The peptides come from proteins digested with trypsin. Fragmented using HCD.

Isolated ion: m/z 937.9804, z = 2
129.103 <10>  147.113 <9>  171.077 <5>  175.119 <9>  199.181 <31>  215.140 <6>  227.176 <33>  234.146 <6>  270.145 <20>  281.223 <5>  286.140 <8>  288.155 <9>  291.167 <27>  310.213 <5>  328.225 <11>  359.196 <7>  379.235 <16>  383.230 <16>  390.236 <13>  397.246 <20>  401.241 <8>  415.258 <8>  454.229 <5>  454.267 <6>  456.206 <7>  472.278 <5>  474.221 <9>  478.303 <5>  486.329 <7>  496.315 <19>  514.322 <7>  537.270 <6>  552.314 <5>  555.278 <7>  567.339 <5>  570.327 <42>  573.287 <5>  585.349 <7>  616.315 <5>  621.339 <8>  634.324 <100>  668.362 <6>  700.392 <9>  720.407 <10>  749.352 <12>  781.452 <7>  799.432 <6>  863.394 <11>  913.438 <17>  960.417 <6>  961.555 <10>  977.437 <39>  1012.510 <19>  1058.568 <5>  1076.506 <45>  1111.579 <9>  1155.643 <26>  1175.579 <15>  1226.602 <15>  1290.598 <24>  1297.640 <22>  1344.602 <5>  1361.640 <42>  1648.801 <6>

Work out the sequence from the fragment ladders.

The uncharged mass of the precursor at m/z 937.9804 (2+) is 1873.946 Da.

The y series goes from the C-terminus, and its starting value is water plus a proton (19.018):
y1 147.113: +128.095 = K
y2 234.146: +87.033 = S
y3 291.167: +57.021 = G
y4 390.236: +99.069 = V
y5 537.270: +147.034 = M(+15.99)
y6 634.324: +97.054 = P
y7 749.352: +115.028 = D
y8 863.394: +114.042 = N
y9 977.437: +114.043 = N
y10 1076.506: +99.069 = V
y11 1175.579: +99.073 = V
y12 1290.598: +115.019 = D
y13 1361.640: +71.042 = A
y? 1648.801: +287.161 = a gap consistent with M + R
Remainder from the last y ion to MH+: 226.15 = a mass that would fit L/I + L/I

The b series is read from the N-terminus and starts from a proton (1.007):
b2 227.176: +226.169 = a mass that would fit L/I + L/I
b3 328.225: +101.049 = T
b4 415.258: +87.033 = S
b5 514.322: +99.064 = V
b? 700.392: +186.070 = a gap consistent with W, or A + D, or E + G

So far the sequence reads [gap 226.169]TSVADVVNNDPM(ox)VGSK, with masses in place of the unread parts.

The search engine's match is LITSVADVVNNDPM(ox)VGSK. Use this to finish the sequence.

226.169: LI, 226.168 by calculation
Total: 1873.946 Da calculated, 1873.946 Da from the precursor.

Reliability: firm
Assignments:
129.103: y1-H2O
147.113: y1
199.181: a2
215.140: internal IT
227.176: b2
234.146: y2
270.145: internal TSV-H2O
286.140: internal VAD
288.155: internal TSV
291.167: y3
310.213: b3-H2O
328.225: b3
359.196: internal TSVA
390.236: y4
397.246: b4-H2O
401.241: internal ITSV
415.258: b4
486.329: a5
496.315: b5-H2O
514.322: b5
537.270: y5
570.327: y6-CH4SO
616.315: y6-H2O
634.324: y6
700.392: b7
749.352: y7
781.452: b8-H2O
863.394: y8
913.438: y9-CH4SO
960.417: y9-NH3
977.437: y9
1012.510: y10-CH4SO
1076.506: y10
1111.579: y11-CH4SO
1175.579: y11
1226.602: y12-CH4SO
1290.598: y12
1297.640: y13-CH4SO
1344.602: y13-NH3
1361.640: y13
1648.801: y16